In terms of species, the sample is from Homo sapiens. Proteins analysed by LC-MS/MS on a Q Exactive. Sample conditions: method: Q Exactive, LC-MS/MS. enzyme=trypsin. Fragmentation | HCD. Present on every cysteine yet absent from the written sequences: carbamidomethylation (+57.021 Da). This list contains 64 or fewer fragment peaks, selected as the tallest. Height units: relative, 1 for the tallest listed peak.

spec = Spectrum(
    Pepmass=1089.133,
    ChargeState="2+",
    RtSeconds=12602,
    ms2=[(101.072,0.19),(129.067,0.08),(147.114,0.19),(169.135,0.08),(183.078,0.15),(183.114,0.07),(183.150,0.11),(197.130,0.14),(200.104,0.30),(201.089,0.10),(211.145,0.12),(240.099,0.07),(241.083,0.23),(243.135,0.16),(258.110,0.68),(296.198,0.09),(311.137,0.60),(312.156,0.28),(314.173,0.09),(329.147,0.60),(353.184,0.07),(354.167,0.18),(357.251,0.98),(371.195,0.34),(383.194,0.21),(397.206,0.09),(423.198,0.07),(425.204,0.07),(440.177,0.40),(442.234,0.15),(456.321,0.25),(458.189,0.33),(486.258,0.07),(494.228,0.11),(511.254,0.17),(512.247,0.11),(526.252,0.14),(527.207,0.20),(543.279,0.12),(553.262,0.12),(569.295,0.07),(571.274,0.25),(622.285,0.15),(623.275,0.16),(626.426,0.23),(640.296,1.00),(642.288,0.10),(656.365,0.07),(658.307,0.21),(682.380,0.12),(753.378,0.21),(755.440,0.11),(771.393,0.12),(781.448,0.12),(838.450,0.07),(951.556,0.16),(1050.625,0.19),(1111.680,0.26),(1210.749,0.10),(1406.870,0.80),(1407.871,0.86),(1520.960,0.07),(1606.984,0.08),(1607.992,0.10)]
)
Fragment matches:
- y1, 147.114
- y3, 357.251
- y4, 456.321
- y6, 626.426
- y11, 1111.680
- y12, 1210.749
- y14, 1406.870
- y16, 1606.984
- b2, 201.089
- b3, 329.147
- b4, 458.189
- b5, 571.274
- b6, 658.307
- b7, 771.393
- b2-H2O, 183.078
- b3-H2O, 311.137
- b4-H2O, 440.177
- b5-H2O, 553.262
- b6-H2O, 640.296
- b7-H2O, 753.378
- a5, 543.279
- int. PV-CO, 169.135
- int. LP-CO, 183.150
- int. PV, 197.130
- int. AQ, 200.104
- int. LP, 211.145
- int. QE-H2O, 240.099
- int. EL, 243.135
- int. QE, 258.110
- int. PVV, 296.198
- int. QEL-H2O, 353.184
- int. QEL, 371.195
- int. AQEL, 442.234
- int. PVVGSQ[Deamidated], 569.295
- immonium Q, 101.072
- y14 13C, 1407.871
- y16 13C, 1607.992
Peptide call: EAQELSLPVVGSQ[Deamidated]LVGLVPLK (prob. 99%)
Mods: deamidation on Q13 | Elemental formula: C99H169N23O31 | Theoretical neutral mass: 2176.2355 Da | Explained intensity: 75% | Cleavages seen: 12 of 20 | Protein match: Formimidoyltransferase-cyclodeaminase (FTCD, O95954) | Protein positions: 256-276